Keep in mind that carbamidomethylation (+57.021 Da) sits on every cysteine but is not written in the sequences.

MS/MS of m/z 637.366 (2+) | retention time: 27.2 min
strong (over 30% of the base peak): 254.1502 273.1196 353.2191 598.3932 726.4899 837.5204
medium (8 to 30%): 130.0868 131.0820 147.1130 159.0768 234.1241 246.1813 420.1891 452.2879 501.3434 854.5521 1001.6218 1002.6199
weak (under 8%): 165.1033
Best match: SANFQKPK[+27.9949]VVK, probability 0.90
Modified residues: formylation on K8
Molecular formula: C58H96N16O16
Calculated mass: 1272.7190 Da
Matched intensity: 96%
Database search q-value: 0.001
Source protein: Myosin-2 (Myh2, G3UW82)
Taxon: Mus musculus
Observed mass: 1272.717 Da
Order not fixed by the main ion series: S1-A2, K8-V9
Peak assignments:
m/z 598.3932: y5
m/z 726.4899: y6
m/z 254.1502: int(PK[+27.9949])
m/z 273.1196: b3
m/z 353.2191: int(PK[+27.9949]V)
m/z 837.5204: y7-NH3
m/z 420.1891: b4
m/z 147.1130: y1
m/z 1002.6199: y8 13C
m/z 131.0820: a2
m/z 246.1813: y2
m/z 1001.6218: y8
m/z 452.2879: int(PK[+27.9949]VV)
m/z 130.0868: y1-NH3
m/z 854.5521: y7
m/z 501.3434: y4
m/z 159.0768: b2

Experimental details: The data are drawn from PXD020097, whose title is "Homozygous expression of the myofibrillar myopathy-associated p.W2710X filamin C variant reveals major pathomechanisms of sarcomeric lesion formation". Organism of origin: Mus musculus. Proteolysis: trypsin. Data acquired on Q Exactive.